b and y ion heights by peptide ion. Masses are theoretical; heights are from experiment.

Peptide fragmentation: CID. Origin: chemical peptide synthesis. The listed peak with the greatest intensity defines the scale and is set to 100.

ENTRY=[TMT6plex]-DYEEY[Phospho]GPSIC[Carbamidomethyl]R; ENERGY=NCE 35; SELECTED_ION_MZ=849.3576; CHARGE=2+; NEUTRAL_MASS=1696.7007
#|mz|I(rel)|label
1|316.663|5|y5++
2|335.150|30|y2
3|345.197|92|b1
4|448.234|16|y3
5|466.688|2|y7++
6|508.260|61|b2
7|531.210|4|y8++
8|535.266|6|y4
9|595.731|5|y9++
10|632.318|45|y5
11|637.303|88|b3
12|677.263|17|y10++
13|689.340|59|y6
14|766.346|100|b4
15|932.370|68|y7
16|1009.375|57|b5
17|1061.412|21|y8
18|1066.397|49|b6
19|1163.450|8|b7
20|1190.455|22|y9
21|1250.482|7|b8
22|1353.518|92|y10
23|1363.566|13|b9
24|1523.596|31|b10
END

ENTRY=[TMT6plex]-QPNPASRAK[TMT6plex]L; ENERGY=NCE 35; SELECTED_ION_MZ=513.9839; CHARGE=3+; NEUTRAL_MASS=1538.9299
#|mz|I(rel)|label
1|358.229|55|b1
2|402.269|4|y5++
3|455.282|2|b2
4|486.314|14|y7++
5|489.360|14|y2
6|490.777|16|b7++
7|526.296|4|b8++
8|543.335|2|y8++
9|560.397|27|y3
10|569.324|43|b3
11|591.861|100|y9++
12|737.414|7|b5
13|824.446|2|b6
14|971.620|4|y7
15|1182.716|4|y9
END

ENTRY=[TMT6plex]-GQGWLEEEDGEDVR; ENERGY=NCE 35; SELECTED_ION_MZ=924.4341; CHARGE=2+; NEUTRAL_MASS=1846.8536
#|mz|I(rel)|label
1|274.187|47|y2
2|287.192|2|b1
3|389.214|5|y3
4|415.250|7|b2
5|472.272|7|b3
6|575.278|69|y5
7|658.351|21|b4
8|690.305|12|y6
9|771.435|21|b5
10|819.348|14|y7
11|900.478|32|b6
12|948.391|13|y8
13|1029.520|23|b7
14|1077.433|8|y9
15|1158.563|17|b8
16|1190.517|10|y10
17|1273.590|100|b9
18|1330.611|3|b10
19|1376.596|3|y11
20|1433.618|6|y12
21|1459.654|9|b11
22|1574.681|100|b12
23|1673.749|8|b13
END

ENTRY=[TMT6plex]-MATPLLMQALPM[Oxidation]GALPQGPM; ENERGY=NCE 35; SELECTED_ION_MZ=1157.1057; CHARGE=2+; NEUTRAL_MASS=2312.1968
#|mz|I(rel)|label
1|432.191|1|y4
2|529.244|38|y5
3|533.295|3|b3
4|642.328|7|y6
5|743.432|2|b5
6|770.387|1|y8
7|856.516|5|b6
8|987.557|8|b7
9|1014.475|98|y10
10|1115.615|6|b8
11|1127.559|10|y11
12|1186.653|13|b9
13|1198.596|3|y12
14|1299.737|100|b10
15|1326.654|5|y13
16|1457.695|3|y14
17|1543.825|2|b12
18|1570.779|1|y15
19|1671.883|8|b14
20|1780.916|2|y17
21|1784.967|42|b15
END

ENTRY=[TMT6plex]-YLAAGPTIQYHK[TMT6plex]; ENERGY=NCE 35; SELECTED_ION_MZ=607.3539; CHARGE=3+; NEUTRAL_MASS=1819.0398
#|mz|I(rel)|label
1|257.171|26|y2++
2|338.703|14|y3++
3|376.276|97|y1
4|393.234|17|b1
5|402.732|3|y4++
6|459.274|14|y5++
7|506.318|11|b2
8|509.798|11|y6++
9|513.335|100|y2
10|558.324|23|y7++
11|577.355|37|b3
12|586.835|51|y8++
13|648.392|43|b4
14|657.872|6|y10++
15|676.398|77|y3
16|705.413|51|b5
17|714.414|14|y11++
18|722.893|23|b11++
19|804.457|29|y4
20|903.514|29|b7
21|1016.598|14|b8
22|1018.588|3|y6
23|1144.656|14|b9
24|1307.720|9|b10
END

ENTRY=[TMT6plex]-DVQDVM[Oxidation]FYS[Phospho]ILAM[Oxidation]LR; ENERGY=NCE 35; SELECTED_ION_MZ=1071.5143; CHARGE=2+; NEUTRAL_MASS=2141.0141
#|mz|I(rel)|label
1|345.197|12|b1
2|435.238|5|y3
3|444.266|9|b2
4|506.276|12|y4
5|531.756|1|y8++
6|572.324|18|b3
7|605.291|1|y9++
8|619.360|13|y5
9|687.351|100|b4
10|728.342|1|y11++
11|732.444|21|y6
12|786.419|42|b5
13|899.442|11|y7
14|933.455|18|b6
15|1062.505|3|y8
16|1080.523|8|b7
17|1209.574|9|y9
18|1243.587|18|b8
19|1356.609|10|y10
20|1410.585|2|b9
21|1455.678|19|y11
22|1570.704|4|y12
23|1636.753|8|b11
24|1707.790|7|b12
25|1797.832|3|y14
26|1854.826|2|b13
27|1967.910|3|b14
END

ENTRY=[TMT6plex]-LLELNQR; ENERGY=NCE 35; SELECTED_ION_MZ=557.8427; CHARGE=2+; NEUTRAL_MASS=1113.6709
#|mz|I(rel)|label
1|175.119|9|y1
2|303.178|4|y2
3|343.254|47|b1
4|417.220|8|y3
5|456.338|37|b2
6|530.305|78|y4
7|585.381|100|b3
8|659.347|23|y5
9|698.465|38|b4
10|772.431|57|y6
11|812.508|31|b5
12|940.567|24|b6
END

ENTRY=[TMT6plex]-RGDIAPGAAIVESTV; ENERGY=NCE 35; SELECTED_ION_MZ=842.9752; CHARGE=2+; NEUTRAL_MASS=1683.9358
#|mz|I(rel)|label
1|386.271|21|b1
2|443.293|63|b2
3|484.280|21|b8++
4|519.798|47|b9++
5|558.320|42|b3
6|576.340|89|b10++
7|625.875|68|b11++
8|671.404|26|b4
9|690.396|68|b12++
10|718.398|16|y7
11|733.912|74|b13++
12|742.441|84|b5
13|784.436|100|b14++
14|789.435|5|y8
15|943.509|37|y10
16|967.552|16|b8
17|1014.547|5|y11
18|1038.589|26|b9
19|1127.631|11|y12
20|1151.673|37|b10
21|1250.742|16|b11
22|1379.784|11|b12
END

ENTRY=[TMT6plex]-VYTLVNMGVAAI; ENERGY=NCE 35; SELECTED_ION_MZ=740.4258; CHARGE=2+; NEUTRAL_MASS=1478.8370
#|mz|I(rel)|label
1|430.266|1|y5
2|561.307|2|y6
3|593.350|1|b3
4|675.349|100|y7
5|805.502|3|b5
6|919.545|2|b6
7|1050.586|2|b7
8|1107.607|1|b8
9|1206.675|4|b9
END

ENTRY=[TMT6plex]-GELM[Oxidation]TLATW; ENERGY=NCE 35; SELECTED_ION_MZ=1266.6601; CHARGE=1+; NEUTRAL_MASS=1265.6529
#|mz|I(rel)|label
1|416.234|9|b2
2|529.318|13|b3
3|676.354|11|b4
4|777.401|19|b5
5|890.485|57|b6
6|961.523|91|b7
7|980.476|12|y8
8|1062.570|100|b8
END

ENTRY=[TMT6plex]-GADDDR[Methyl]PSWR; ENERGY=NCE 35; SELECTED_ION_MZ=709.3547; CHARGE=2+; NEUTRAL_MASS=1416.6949
#|mz|I(rel)|label
1|287.192|5|b1
2|358.229|9|b2
3|361.198|3|y2
4|415.717|8|y6++
5|448.230|2|y3
6|473.256|96|b3
7|485.743|3|b7++
8|529.259|4|b8++
9|530.744|10|y8++
10|545.283|26|y4
11|566.263|5|y9++
12|588.283|100|b4
13|622.299|41|b9++
14|703.310|55|b5
15|715.400|21|y5
16|830.427|54|y6
17|873.426|19|b6
18|945.454|41|y7
19|970.479|2|b7
20|1057.511|3|b8
21|1060.481|2|y8
22|1131.518|3|y9
23|1243.590|4|b9
END

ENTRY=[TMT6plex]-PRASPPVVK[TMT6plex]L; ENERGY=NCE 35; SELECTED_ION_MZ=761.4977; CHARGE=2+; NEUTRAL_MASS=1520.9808
#|mz|I(rel)|label
1|418.253|1|b6++
2|441.305|6|y6++
3|467.787|3|b7++
4|483.324|5|b2
5|489.360|17|y2
6|517.321|2|b8++
7|554.361|2|b3
8|588.428|12|y3
9|641.393|8|b4
10|687.497|15|y4
11|695.950|100|b9++
12|738.446|8|b5
13|784.549|3|y5
14|881.602|23|y6
15|934.567|9|b7
16|968.634|7|y7
17|1033.636|17|b8
18|1039.671|8|y8
END